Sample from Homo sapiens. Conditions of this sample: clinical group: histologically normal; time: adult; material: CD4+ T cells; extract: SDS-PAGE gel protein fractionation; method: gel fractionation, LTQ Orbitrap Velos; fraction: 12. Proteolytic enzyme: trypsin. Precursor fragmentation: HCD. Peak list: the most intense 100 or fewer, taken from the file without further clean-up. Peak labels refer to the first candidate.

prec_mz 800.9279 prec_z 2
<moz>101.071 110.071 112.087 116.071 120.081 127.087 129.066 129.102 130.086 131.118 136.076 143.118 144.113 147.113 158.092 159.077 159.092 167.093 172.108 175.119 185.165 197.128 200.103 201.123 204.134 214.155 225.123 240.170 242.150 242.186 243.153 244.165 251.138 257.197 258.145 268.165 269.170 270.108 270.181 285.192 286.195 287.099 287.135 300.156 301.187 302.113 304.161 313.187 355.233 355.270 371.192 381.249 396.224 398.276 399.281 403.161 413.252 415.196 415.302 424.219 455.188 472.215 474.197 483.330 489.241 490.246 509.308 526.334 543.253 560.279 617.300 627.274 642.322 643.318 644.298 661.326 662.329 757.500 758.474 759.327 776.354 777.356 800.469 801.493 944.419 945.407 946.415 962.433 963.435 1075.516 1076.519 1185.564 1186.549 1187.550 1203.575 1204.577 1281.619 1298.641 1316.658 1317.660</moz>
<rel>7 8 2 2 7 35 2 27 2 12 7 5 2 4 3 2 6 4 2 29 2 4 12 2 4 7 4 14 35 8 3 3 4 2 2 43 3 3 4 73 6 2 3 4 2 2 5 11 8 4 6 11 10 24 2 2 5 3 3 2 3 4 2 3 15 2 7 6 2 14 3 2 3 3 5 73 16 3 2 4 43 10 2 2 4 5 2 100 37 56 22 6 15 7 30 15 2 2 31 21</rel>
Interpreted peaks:
m/z 175.119: y1
m/z 304.161: y2
m/z 489.241: y4
m/z 560.279: y5
m/z 661.326: y6
m/z 776.354: y7
m/z 962.433: y8
m/z 1075.516: y9
m/z 1203.575: y10
m/z 1316.658: y11
m/z 285.192: b2
m/z 398.276: b3
m/z 526.334: b4
m/z 413.252: b6++
m/z 158.092: y1-NH3
m/z 287.135: y2-NH3
m/z 415.196: y3-NH3
m/z 472.215: y4-NH3
m/z 543.253: y5-NH3
m/z 643.318: y6-H2O
m/z 644.298: y6-NH3
m/z 759.327: y7-NH3
m/z 944.419: y8-H2O
m/z 945.407: y8-NH3
m/z 1185.564: y10-H2O
m/z 1186.549: y10-NH3
m/z 1298.641: y11-H2O
m/z 268.165: b2-NH3
m/z 381.249: b3-NH3
m/z 509.308: b4-NH3
m/z 129.102: a1
m/z 257.197: a2
m/z 129.066: internal-AG
m/z 214.155: internal-LQ-CO
m/z 242.150: internal-LQ
m/z 242.186: internal-KL
m/z 302.113: internal-WD
m/z 355.233: internal-LQI
m/z 403.161: internal-WDT
m/z 474.197: internal-WDTA
m/z 483.330: internal-KLQI
m/z 101.071: imm(Q)
m/z 112.087: imm(R-NH3)
m/z 159.092: imm(W)
m/z 243.153: internal-LQ isotope
m/z 269.170: b2-NH3 isotope
m/z 286.195: b2 isotope
m/z 399.281: b3 isotope
m/z 490.246: y4 isotope
m/z 662.329: y6 isotope
m/z 777.356: y7 isotope
m/z 946.415: y8-NH3 isotope
m/z 963.435: y8 isotope
m/z 1076.519: y9 isotope
m/z 1187.550: y10-NH3 isotope
m/z 1204.577: y10 isotope
m/z 1317.660: y11 isotope
Peptide call: (carb)-IKLQIWDTAGQER
How sure: 55%
Alternative assignments: (carb)-IKLQLWDTAGQER, 25%; (carb)-IKIQLWDTAGQER, 15%
These differ only by I and L, which have the same mass.